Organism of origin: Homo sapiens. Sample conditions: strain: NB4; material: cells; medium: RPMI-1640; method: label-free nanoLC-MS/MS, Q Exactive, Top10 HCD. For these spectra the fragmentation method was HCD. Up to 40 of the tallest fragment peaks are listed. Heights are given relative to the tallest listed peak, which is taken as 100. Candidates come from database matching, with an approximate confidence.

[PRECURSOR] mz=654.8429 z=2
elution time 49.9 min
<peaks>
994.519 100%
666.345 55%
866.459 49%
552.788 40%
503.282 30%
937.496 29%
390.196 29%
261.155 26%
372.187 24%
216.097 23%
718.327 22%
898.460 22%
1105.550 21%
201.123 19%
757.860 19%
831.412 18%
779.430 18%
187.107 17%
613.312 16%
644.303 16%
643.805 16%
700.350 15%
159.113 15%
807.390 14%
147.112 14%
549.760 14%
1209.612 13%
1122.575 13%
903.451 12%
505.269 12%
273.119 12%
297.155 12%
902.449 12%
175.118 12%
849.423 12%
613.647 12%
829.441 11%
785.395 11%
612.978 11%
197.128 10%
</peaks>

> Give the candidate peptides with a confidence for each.
VSQGASIYIENK
Certainty: 99%
Lower-ranked matches: -

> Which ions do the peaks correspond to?
y1 at 147.112, y2 at 261.155, y3 at 390.196, y4 at 503.282, y5 at 666.345, y6 at 779.430, y7 at 866.459, y8 at 937.496, y9 at 994.519, y10 at 1122.575, y11 at 1209.612, b2 at 187.107, b4 at 372.187, y10-17 at 1105.550, y10-18(2+) at 552.788, b3-18 at 297.155, a2 at 159.113, int SI at 201.123, int SQ at 216.097, int SQG at 273.119

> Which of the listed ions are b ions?
b2 and b4.

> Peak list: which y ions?
y1, y2, y3, y4, y5, y6, y7, y8, y9, y10 and y11.